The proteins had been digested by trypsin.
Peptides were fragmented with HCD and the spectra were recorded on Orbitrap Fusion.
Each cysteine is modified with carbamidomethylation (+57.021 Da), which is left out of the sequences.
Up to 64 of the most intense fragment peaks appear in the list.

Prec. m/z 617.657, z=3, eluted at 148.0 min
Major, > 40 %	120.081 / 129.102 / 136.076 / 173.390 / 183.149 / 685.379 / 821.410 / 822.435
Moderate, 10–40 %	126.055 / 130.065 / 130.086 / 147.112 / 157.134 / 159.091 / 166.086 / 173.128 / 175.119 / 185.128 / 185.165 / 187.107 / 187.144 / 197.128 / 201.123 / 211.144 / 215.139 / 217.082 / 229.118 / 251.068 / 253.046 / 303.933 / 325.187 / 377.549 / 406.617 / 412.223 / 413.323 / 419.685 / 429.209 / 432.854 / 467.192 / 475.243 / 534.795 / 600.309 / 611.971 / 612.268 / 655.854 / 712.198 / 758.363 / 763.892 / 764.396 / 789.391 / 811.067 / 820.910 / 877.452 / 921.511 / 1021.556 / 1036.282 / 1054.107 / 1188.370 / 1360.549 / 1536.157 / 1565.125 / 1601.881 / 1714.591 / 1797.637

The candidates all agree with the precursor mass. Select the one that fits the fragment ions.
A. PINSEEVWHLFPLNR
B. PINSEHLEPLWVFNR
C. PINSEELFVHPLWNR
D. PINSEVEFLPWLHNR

PINSEELFVHPLWNR, candidate C. In terms of matched b and y ions, the counts are 8 for A, 8 for B, 13 for C and 9 for D.

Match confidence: 99%
Identified fragments:
imm F	120.08
imm W	159.09
y1	175.12
a2	183.15
b2	211.14
b3	325.19
b4	412.22
y3	475.24
y8++	534.80
y10++	655.85
y5	685.38
y12++	763.89
y12++ isotope	764.40
y13++	820.91
y13++ isotope	821.41
y6	822.44
y14++	877.45
y7	921.51